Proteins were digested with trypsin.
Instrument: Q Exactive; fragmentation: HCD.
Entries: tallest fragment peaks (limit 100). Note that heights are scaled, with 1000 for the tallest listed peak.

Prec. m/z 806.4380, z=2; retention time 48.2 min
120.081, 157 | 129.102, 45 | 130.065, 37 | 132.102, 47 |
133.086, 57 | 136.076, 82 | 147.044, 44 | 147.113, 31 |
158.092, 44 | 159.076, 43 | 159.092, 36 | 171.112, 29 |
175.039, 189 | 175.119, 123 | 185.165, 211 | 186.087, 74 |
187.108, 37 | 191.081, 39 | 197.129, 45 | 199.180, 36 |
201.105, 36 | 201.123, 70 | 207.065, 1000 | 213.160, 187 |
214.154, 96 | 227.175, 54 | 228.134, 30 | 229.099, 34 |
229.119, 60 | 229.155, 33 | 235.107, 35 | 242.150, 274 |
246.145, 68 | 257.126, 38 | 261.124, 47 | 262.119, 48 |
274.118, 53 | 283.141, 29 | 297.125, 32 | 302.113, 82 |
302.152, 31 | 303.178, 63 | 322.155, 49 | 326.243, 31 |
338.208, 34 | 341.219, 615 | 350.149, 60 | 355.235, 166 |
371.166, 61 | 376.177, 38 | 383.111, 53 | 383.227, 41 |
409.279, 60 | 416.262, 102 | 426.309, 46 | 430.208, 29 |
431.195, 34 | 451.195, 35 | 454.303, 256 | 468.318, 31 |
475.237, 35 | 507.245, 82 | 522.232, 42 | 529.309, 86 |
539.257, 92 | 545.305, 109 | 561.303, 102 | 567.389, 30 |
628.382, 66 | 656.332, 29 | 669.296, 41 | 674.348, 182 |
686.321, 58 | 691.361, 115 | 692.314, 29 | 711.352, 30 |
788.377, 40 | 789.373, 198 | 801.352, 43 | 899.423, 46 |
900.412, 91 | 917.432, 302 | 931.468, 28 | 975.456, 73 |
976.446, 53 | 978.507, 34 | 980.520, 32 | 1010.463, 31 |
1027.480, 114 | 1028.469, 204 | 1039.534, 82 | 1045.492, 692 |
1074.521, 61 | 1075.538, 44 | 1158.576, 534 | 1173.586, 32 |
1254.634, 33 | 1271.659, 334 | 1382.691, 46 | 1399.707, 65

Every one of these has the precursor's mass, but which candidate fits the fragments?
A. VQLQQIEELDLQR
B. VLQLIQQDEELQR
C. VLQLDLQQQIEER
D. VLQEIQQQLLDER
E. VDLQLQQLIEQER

Selected: B, VLQLIQQDEELQR.

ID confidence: 99%
Peak labels: 158.092 y1-17; 175.119 y1; 185.165 a2; 199.180 int LI-28; 213.160 b2; 214.154 int LQ-28; 227.175 int LI; 242.150 int LQ; 257.126 int QQ; 303.178 y2; 341.219 b3; 355.235 int LQL; 416.262 y3; 426.309 a4; 454.303 b4; 468.318 int LQLI; 545.305 y4; 567.389 b5; 656.332 y5-18; 674.348 y5; 691.361 y11-18^2; 789.373 y6; 899.423 y7-18; 900.412 y7-17; 917.432 y7; 1027.480 y8-18; 1028.469 y8-17; 1045.492 y8; 1158.576 y9; 1254.634 y10-17; 1271.659 y10; 1382.691 y11-17; 1399.707 y11